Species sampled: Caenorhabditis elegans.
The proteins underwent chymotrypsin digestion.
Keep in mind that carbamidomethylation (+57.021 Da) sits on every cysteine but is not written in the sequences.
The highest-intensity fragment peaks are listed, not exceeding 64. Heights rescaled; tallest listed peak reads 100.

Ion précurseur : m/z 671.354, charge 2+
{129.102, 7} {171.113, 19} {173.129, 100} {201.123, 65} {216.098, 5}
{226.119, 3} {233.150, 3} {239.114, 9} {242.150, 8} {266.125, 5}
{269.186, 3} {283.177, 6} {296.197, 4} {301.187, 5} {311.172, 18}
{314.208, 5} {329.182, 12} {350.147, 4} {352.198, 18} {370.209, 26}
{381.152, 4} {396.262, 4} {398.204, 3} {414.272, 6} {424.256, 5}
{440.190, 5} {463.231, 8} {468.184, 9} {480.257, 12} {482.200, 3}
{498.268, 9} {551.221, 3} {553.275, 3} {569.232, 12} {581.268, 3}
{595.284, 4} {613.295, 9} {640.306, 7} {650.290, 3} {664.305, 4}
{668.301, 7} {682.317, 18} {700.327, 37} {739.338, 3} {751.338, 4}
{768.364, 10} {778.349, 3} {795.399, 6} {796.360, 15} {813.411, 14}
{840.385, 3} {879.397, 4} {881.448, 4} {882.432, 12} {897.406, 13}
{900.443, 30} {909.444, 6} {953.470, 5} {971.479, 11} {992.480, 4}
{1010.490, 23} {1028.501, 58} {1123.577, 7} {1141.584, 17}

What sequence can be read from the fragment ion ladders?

For the precursor at m/z 671.354 in charge state 2+, the neutral mass is 1340.693 Da.

y-ion ladder, read starting at the C-terminus, from H2O plus a proton (19.018):
y2 233.150: +214.132 = maybe L/I + T; order not shown
y3 370.209: +137.059 = H
y4 498.268: +128.059 = Q
y5 613.295: +115.027 = D
y6 700.327: +87.032 = S
y7 813.411: +113.084 = L/I
y8 900.443: +87.032 = S
y9 971.479: +71.036 = A
y10 1028.501: +57.022 = G
y11 1141.584: +113.083 = L/I
Subtracting the last y ion from MH+: 200.12 = maybe L/I + S, or T + V; order not shown

b ladder, starting at 1.007 for a proton, read from the N-terminus:
b2 201.123: +200.116 = maybe L/I + S, or T + V; order not shown
b3 314.208: +113.085 = L/I

These singly charged ions give only part of the sequence: [gap 200.116]LGASLSDQH[gap 214.132]. I and L are not distinguished.

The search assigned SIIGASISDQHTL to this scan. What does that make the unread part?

SI weighs 200.116, for the gap of 200.116.
TL weighs 214.132, for the gap of 214.132.
The whole peptide comes to 1340.694 Da, against 1340.693 measured.

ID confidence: near certain
Ion assignments:
171.113,int(IG)
173.129,a2
201.123,b2
216.098,int(GAS)
233.150,y2
239.114,int(HT)
242.150,int(IGA)
266.125,int(QH)
296.197,b3-H2O
314.208,b3
329.182,int(IGAS)
352.198,y3-H2O
370.209,y3
381.152,int(DQH)
398.204,y7-H2O^2
424.256,b5-H2O
468.184,int(SDQH)
480.257,y4-H2O
482.200,int(DQHT)
498.268,y4
595.284,y5-H2O
613.295,y5
682.317,y6-H2O
700.327,y6
795.399,y7-H2O
813.411,y7
882.432,y8-H2O
900.443,y8
953.470,y9-H2O
971.479,y9
1010.490,y10-H2O
1028.501,y10
1123.577,y11-H2O
1141.584,y11